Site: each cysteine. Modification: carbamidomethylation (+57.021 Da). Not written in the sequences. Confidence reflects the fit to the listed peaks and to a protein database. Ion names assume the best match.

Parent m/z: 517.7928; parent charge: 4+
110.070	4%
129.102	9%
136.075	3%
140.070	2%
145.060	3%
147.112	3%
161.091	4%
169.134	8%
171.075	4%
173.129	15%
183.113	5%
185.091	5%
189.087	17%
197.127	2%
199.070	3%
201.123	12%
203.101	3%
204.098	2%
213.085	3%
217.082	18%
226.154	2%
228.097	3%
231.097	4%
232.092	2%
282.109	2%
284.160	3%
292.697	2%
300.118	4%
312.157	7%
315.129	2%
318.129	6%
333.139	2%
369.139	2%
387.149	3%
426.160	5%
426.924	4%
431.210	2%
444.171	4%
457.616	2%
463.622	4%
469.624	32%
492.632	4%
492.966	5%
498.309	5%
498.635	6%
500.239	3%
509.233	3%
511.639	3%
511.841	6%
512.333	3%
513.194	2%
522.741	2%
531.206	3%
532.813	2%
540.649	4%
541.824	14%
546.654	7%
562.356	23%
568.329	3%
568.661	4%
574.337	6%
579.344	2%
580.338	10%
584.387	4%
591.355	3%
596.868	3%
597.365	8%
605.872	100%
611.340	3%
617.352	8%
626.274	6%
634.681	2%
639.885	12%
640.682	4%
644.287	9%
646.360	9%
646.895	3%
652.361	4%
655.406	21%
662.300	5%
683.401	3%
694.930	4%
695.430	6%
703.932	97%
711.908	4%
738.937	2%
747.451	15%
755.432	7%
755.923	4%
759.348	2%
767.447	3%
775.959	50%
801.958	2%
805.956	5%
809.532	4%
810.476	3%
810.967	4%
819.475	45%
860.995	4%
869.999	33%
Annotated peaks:
y1 147.112
y5 584.387
y5^2+ 292.697
y7 809.532
y10^2+ 562.356
y11^2+ 605.872
y12^2+ 655.406
y13^2+ 703.932
y13^3+ 469.624
y14^2+ 747.451
y14^3+ 498.635
y15^2+ 775.959
y16^2+ 819.475
y16^3+ 546.654
y17^2+ 869.999
y17^3+ 580.338
y19^3+ 652.361
b2 201.123
b4 431.210
b7 662.300
b8 759.348
y1-H2O 129.102
y11-H2O^2+ 596.868
y11-NH3^2+ 597.365
y12-NH3^2+ 646.895
y13-H2O^2+ 694.930
y14-NH3^2+ 738.937
y15-NH3^2+ 767.447
y16-H2O^2+ 810.476
y16-NH3^2+ 810.967
y17-H2O^2+ 860.995
b2-H2O 183.113
b3-H2O 312.157
b5-H2O 500.239
b7-H2O 644.287
a2 173.129
int. SG 145.060
int. TS-CO 161.091
int. PV-CO 169.134
int. TS-H2O 171.075
int. SP 185.091
int. TS 189.087
int. PV 197.127
int. SE-H2O 199.070
int. ET-CO 203.101
int. ET-H2O 213.085
int. SE 217.082
int. PK 226.154
int. ET 231.097
int. SGS 232.092
int. SPV 284.160
int. SET-H2O 300.118
int. SET 318.129
int. TSGS 333.139
y13-H2O^2+ M+1 695.430
Candidate: ISETSGSPVSTGRPKPLARK - confident, 99%
PTMs: none
Monoisotopic mass: 2067.1437 Da
Mass error: -0.8 ppm
Intensity explained: 78%

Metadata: The sample: run type: standard. Precursor fragmentation: HCD. Sample: chemically synthesised peptides.